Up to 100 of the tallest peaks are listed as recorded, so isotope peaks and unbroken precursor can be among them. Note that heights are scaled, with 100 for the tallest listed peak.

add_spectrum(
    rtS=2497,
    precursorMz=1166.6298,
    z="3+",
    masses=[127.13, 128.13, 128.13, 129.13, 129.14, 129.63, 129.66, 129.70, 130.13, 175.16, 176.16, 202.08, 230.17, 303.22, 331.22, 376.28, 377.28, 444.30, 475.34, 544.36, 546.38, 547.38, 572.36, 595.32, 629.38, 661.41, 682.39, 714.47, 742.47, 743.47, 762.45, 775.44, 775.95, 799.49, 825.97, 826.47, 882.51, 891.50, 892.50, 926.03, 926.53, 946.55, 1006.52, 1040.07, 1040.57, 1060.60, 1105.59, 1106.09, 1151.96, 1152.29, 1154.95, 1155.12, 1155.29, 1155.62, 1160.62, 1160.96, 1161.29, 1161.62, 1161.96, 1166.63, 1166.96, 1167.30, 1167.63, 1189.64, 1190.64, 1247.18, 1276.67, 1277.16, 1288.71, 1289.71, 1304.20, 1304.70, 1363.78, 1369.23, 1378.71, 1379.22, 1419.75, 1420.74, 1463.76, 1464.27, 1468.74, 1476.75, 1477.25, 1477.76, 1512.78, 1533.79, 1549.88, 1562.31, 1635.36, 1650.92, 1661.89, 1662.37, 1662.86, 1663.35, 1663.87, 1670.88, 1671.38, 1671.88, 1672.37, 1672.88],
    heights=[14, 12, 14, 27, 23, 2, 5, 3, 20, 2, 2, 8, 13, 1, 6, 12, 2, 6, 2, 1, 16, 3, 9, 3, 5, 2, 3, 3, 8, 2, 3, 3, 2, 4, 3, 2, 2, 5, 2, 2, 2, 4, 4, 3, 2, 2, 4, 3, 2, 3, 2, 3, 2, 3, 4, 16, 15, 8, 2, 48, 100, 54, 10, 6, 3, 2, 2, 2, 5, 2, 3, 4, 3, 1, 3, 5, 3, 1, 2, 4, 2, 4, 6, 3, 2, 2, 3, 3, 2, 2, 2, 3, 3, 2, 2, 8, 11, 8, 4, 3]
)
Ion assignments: 127.13 reporter ion, 128.13 reporter ion, 128.13 reporter ion, 129.13 reporter ion, 129.14 reporter ion, 130.13 reporter ion, 230.17 whole tag, 303.22 a1, 331.22 b1, 376.28 y1, 377.28 y1 M+1, 444.30 b2, 475.34 y2, 544.36 a3, 546.38 y3, 547.38 y3 M+1, 572.36 b3, 629.38 b4, 661.41 y4, 682.39 y8++, 714.47 a5, 742.47 b5, 743.47 b5 M+1, 762.45 y5, 775.44 y10++, 775.95 y10++ M+1, 799.49 b6, 825.97 y11++, 826.47 y11++ M+1, 882.51 y12++, 891.50 y6, 892.50 y6 M+1, 926.03 y13++, 926.53 y13++ M+1, 946.55 b7, 1006.52 y7, 1040.07 y15++, 1040.57 y15++ M+1, 1060.60 b8, 1105.59 y16++, 1106.09 y16++ M+1, 1155.12 y17++, 1155.62 y17++ M+1, 1160.62 parent-H2O+++, 1160.96 parent-NH3+++, 1161.29 parent-NH3+++ M+1, 1161.62 parent-NH3+++ M+2, 1161.96 parent-NH3+++ M+3, 1166.63 parent+++, 1166.96 parent+++ M+1, 1167.30 parent+++ M+2, 1167.63 parent+++ M+3, 1189.64 b9, 1190.64 b9 M+1, 1276.67 y19++, 1277.16 y19++ M+1, 1288.71 b10, 1289.71 b10 M+1, 1304.20 b20++, 1304.70 b20++ M+1, 1363.78 y8, 1378.71 y21++, 1379.22 y21++ M+1, 1419.75 b11, 1420.74 b11 M+1, 1463.76 y23++, 1464.27 y23++ M+1, 1476.75 b23++, 1477.25 b23++ M+1, 1477.76 b23++ M+2, 1533.79 b12, 1549.88 y10, 1650.92 y11
First choice: [+229.1629]-TLQGLGFNEVMNNSLTSVK[+229.1629]DETDAVK[+229.1629] - firm
Theoretical neutral mass: 3496.8692 Da
Precursor mass error: -0.5 ppm
Bond coverage: 24 of 25
From protein: Phenylalanine--tRNA ligase beta subunit (pheT, A0A411DMG8)
Location: 517-542
Measured neutral mass: 3496.868 Da
Residues whose order the peaks leave open: S17-V18

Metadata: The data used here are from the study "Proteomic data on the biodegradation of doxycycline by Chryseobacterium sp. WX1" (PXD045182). The sample under study is from Chryseobacterium sp. P567. Sample details: strain: WX1; material: cells; time: 24 h; medium: doxycycline degradation medium. Proteolysis: trypsin. Setup: Orbitrap Exploris 480, HCD.